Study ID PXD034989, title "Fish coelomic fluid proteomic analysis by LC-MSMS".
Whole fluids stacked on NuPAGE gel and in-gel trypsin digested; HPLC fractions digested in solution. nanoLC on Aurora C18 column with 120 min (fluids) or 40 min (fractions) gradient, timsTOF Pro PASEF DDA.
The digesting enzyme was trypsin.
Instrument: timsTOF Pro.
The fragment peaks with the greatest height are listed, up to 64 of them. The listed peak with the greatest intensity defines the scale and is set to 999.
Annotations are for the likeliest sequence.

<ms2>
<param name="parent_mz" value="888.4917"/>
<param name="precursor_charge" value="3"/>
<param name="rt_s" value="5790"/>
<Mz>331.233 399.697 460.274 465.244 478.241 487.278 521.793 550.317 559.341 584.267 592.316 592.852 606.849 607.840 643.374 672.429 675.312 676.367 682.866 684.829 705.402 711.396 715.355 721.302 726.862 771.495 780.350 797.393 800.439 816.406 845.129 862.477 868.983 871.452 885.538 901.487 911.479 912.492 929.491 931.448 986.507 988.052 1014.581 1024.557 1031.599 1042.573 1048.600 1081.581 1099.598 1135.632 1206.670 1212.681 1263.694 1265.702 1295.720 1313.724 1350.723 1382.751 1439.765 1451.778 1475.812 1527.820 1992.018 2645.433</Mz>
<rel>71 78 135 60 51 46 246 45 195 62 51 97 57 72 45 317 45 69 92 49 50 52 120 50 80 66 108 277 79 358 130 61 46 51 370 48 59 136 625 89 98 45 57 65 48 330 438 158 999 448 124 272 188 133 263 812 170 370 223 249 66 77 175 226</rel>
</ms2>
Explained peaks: y3 = 331.233, y4 = 460.274, y5 = 559.341, y6 = 672.429, y7 = 771.495, y8 = 885.538, y9 = 1048.600, y10 = 1135.632, y11 = 1206.670, y12 = 1263.694, y13 = 1350.723, y14 = 1451.778, b8 = 715.355, b9 = 816.406, b10 = 929.491, b11 = 1042.573, b12 = 1099.598, b13 = 1212.681, b14 = 1313.724, b21 = 1992.018, b10-H2O = 911.479, b11-H2O = 1024.557, b12-H2O = 1081.581, b14-H2O = 1295.720, b15-H2O = 1382.751, b16-H2O = 1439.765, a11 = 1014.581
Peptide matches: {"LPGTSTSATLIGLTSGASYNVIVEALK": "fairly high", "VPGTTTSATLIGLTSGASYNVIVEALK": "very low"}
Different peptides fit this precursor.
Modified residues: none
Elemental formula: C118H199N29O40
Calculated monoisotopic mass: 2662.4429 Da
Mass error: +3.9 ppm
Bond coverage: 17 of 26
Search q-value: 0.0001
Precursor neutral mass: 2662.453 Da